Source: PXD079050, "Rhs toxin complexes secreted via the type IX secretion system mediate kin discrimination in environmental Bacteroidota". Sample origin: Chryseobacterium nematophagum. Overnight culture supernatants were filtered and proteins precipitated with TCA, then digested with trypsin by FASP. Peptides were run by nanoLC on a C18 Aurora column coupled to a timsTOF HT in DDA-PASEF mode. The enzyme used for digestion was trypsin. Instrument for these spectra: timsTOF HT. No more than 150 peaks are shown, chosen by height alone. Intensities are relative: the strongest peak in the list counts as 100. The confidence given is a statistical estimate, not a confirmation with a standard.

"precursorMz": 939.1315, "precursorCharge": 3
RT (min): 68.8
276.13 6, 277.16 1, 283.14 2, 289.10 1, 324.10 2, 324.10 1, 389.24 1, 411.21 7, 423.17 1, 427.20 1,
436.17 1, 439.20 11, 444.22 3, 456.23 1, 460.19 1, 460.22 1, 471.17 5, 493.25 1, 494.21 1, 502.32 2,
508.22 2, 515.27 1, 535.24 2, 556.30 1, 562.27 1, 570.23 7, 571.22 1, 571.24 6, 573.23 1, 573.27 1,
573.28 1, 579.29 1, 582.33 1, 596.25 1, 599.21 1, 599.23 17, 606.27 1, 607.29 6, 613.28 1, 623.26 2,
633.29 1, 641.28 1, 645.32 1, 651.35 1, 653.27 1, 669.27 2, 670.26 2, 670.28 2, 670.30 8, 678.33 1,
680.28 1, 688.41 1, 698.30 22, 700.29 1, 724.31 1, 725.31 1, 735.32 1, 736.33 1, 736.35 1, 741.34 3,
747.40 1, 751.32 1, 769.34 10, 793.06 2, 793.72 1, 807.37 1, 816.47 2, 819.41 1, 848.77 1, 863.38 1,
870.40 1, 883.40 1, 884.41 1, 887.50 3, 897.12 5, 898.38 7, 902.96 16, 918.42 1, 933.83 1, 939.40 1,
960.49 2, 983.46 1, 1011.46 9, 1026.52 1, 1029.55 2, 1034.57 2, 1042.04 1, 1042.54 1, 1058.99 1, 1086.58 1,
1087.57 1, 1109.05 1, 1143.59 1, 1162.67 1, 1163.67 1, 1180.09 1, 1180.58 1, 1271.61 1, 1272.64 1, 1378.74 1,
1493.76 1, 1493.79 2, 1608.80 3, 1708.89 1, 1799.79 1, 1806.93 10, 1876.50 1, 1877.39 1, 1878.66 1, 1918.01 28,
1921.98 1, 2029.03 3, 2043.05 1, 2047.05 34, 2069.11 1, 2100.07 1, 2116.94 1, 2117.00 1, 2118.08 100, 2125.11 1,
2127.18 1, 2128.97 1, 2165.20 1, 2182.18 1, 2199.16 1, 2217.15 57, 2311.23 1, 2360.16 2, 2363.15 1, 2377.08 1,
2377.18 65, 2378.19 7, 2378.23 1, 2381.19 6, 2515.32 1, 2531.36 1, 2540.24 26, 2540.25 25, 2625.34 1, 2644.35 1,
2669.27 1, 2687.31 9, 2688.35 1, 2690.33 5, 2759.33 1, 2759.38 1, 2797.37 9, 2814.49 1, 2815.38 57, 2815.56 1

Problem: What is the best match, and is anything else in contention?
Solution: GAFYC[+57.0215]VAELPVDDSEKFAQWLLEK - 99%

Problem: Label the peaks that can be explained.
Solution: 389.24 [y3] | 502.32 [y4] | 688.41 [y5] | 816.47 [y6] | 887.50 [y7] | 1034.57 [y8] | 1162.67 [y9] | 1378.74 [y11] | 1493.76 [y12] | 1608.80 [y13] | 902.96 [y15++] | 1918.01 [y16] | 2047.05 [y17] | 2118.08 [y18] | 2217.15 [y19] | 2377.18 [y20] | 2540.25 [y21] | 2687.31 [y22] | 276.13 [b3] | 439.20 [b4] | 599.23 [b5] | 698.30 [b6] | 769.34 [b7] | 898.38 [b8] | 1011.46 [b9] | 2540.24 [b22] | 2669.27 [b23] | 2029.03 [y17-H2O] | 2100.07 [y18-H2O] | 2199.16 [y19-H2O] | 2360.16 [y20-NH3] | 1180.09 [y20-H2O++] | 1180.58 [y20-NH3++] | 680.28 [b6-H2O] | 751.32 [b7-H2O] | 411.21 [a4] | 571.24 [a5] | 670.30 [a6] | 741.34 [a7] | 2815.38 [prec] | 324.10 [internal YC[+57.0215]] | 423.17 [internal YC[+57.0215]V] | 460.19 [internal C[+57.0215]VAE] | 471.17 [internal FYC[+57.0215]] | 494.21 [internal YC[+57.0215]VA] | 1163.67 [y9 13C] | 2378.19 [y20 13C]

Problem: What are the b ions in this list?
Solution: b3, b4, b5, b6, b7, b8, b9, b22 and b23.

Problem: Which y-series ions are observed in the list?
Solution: y3, y4, y5, y6, y7, y8, y9, y11, y12, y13, y15, y16, y17, y18, y19, y20, y21 and y22.

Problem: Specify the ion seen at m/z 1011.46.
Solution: For m/z 1011.46, the assignment is b9: the first 9 residues (GAFYCVAEL), charge 1+.